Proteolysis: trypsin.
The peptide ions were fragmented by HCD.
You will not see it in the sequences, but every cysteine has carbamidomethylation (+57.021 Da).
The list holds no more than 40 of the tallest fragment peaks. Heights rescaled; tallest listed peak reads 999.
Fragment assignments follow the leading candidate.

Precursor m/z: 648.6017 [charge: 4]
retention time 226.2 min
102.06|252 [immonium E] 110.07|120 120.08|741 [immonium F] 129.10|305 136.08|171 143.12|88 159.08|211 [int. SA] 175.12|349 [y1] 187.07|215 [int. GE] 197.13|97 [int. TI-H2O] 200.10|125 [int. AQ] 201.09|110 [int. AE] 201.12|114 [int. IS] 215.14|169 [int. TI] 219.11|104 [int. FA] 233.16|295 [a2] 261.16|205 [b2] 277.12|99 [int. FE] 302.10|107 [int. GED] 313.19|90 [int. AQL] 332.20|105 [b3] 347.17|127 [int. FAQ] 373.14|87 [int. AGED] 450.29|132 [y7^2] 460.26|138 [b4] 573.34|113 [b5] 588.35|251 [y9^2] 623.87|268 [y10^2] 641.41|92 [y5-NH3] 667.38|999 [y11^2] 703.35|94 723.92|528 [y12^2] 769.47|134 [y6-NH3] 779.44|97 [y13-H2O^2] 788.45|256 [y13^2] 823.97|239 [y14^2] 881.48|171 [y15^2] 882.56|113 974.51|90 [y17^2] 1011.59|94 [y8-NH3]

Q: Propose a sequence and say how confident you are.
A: LFAQLAGEDAEISAFELQTILRR
Chance of being right: 0.99

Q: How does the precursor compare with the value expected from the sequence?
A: Taking 648.6012 as the calculated m/z, the error equals +0.8 ppm.